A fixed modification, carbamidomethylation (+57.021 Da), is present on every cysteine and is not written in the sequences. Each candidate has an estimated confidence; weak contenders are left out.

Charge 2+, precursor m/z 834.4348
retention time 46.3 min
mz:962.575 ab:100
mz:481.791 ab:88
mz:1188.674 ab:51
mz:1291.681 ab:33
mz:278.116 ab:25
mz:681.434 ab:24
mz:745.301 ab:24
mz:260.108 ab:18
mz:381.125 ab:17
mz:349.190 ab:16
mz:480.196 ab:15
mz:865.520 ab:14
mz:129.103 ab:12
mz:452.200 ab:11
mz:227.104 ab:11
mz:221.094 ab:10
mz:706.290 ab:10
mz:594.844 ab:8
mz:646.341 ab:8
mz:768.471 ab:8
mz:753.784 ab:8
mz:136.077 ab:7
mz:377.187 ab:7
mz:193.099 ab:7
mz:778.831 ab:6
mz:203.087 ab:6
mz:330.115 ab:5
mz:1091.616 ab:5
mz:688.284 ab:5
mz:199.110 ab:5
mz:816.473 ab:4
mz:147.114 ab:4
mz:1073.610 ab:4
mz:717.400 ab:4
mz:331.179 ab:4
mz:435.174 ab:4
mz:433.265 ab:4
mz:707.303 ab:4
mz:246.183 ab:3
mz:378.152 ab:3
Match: YGVCPEPPSPGPALVK, probability 95%
Modified residues: only the fixed ones | Theoretical neutral mass: 1666.8389 Da | Error: +9.7 ppm | Explained intensity: 71% | Backbone bonds with an ion: 9 of 15 | From protein: Killer cell lectin-like receptor subfamily G member 2 (KLRG2, A4D1S0) | Residues: 87-102 | Taxon: Homo sapiens | Measured neutral mass: 1666.855 Da | Stretches of unproven order: Y1-G2, V3-C4, P10-L14
Marked peaks: 962.575: y10, 481.791: y10(2+), 1188.674: y12, 681.434: y7, 260.108: int VC, 480.196: b4, 865.520: y9, 129.103: y1-H2O, 452.200: a4, 227.104: int PE, 221.094: b2, 706.290: b6, 594.844: y12(2+), 768.471: y8, 136.077: imm Y, 193.099: a2, 1091.616: y11, 688.284: b6-H2O, 199.110: int PE-CO, 147.114: y1, 1073.610: y11-H2O, 433.265: y9(2+), 246.183: y2

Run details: The biological source of the sample is Homo sapiens. Acquired with HCD fragmentation.